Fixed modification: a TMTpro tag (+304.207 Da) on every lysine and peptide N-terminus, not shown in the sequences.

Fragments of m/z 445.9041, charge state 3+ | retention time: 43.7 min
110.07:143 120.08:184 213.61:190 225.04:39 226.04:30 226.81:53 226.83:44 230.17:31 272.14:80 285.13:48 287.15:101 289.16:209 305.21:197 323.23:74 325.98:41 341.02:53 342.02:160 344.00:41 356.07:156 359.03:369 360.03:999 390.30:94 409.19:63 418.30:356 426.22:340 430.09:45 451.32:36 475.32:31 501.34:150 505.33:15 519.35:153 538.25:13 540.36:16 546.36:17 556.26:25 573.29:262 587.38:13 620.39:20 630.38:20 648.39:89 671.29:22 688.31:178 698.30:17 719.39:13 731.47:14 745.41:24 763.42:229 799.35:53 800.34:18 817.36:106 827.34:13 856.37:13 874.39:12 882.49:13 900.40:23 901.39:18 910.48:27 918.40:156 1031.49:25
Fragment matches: 418.30 [b1], 426.22 [y3], 573.29 [y4], 763.42 [b4], 289.16 [y2], 305.21 [cleaved tag], 213.61 [y3(2+)], 120.08 [imm. F], 688.31 [y5], 918.40 [y7], 519.35 [b2], 501.34 [b2-H2O], 110.07 [imm. H], 817.36 [y6], 287.15 [y4(2+)], 390.30 [a1], 648.39 [b3], 272.14 [y2-NH3], 409.19 [y3-NH3], 799.35 [y6-H2O], 285.13 [internal FH], 910.48 [b5], 556.26 [y4-NH3], 900.40 [y7-H2O], 671.29 [y5-NH3], 630.38 [b3-H2O], 620.39 [a3], 901.39 [y7-NH3], 882.49 [a5]
Best candidate: LTEDFHNR, probability 0.99
PTMs: only the fixed ones
Formula: C52[13C]7H91N15[15N]2O18
Precursor mass error: +0.1 ppm
Intensity explained: 59%
Bond coverage: 6 of 7
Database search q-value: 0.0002
Protein: ABC-type transporter (Bd2207, Q6ML16)
Organism: Bdellovibrio bacteriovorus
Observed mass: 1334.690 Da

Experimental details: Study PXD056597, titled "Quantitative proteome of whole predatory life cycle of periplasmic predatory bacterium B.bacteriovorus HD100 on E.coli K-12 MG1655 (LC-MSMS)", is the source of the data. The sample analysed here came from Bdellovibrio bacteriovorus HD100. Conditions of this sample: strain: HD100 and K-12 MG1655; material: cell pellet; genotype: wild type; medium: Ca/HEPES buffer. The sample was digested using trypsin. Instrument of acquisition: Orbitrap Fusion Lumos.